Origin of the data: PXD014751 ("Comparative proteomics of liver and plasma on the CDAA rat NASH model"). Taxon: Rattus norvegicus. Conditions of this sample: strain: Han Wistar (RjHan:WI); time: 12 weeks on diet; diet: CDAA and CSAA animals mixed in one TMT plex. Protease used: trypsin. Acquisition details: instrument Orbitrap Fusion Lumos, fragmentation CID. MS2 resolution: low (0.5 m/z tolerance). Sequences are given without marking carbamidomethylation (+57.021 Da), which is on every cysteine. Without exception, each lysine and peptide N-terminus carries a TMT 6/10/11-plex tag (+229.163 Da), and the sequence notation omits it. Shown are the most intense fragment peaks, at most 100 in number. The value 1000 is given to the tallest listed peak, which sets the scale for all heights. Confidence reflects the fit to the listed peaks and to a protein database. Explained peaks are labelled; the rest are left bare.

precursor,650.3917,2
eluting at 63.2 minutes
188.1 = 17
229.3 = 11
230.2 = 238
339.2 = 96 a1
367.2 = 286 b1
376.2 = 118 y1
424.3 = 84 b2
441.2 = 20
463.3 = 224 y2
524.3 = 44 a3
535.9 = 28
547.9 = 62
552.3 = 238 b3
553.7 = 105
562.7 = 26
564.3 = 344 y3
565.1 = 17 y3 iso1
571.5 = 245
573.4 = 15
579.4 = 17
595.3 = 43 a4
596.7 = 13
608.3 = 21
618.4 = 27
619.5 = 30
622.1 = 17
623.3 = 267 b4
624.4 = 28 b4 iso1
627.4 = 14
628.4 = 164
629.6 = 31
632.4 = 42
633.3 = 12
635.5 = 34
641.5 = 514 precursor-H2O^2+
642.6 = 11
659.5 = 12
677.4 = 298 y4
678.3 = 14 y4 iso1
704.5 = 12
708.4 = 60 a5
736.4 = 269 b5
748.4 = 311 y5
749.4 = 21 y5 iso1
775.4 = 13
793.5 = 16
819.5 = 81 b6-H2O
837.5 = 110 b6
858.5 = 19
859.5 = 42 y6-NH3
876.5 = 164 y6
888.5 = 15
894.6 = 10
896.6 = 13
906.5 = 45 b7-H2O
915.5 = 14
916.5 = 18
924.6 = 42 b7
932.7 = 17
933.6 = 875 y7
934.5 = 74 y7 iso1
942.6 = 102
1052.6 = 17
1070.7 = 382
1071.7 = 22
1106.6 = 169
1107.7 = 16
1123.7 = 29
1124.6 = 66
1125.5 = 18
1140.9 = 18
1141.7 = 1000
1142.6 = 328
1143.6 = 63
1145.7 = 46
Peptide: HGQALTSK [99%]
PTMs: only the fixed ones; Elemental formula: C51[13C]8H100N14[15N]2O16; Share of listed intensity explained: 56%; Bond coverage: 7 of 7; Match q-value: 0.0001; Protein match: Ceruloplasmin (Cp, P13635); Peptide ends: one end was not made by the enzyme; Stretches of unproven order: none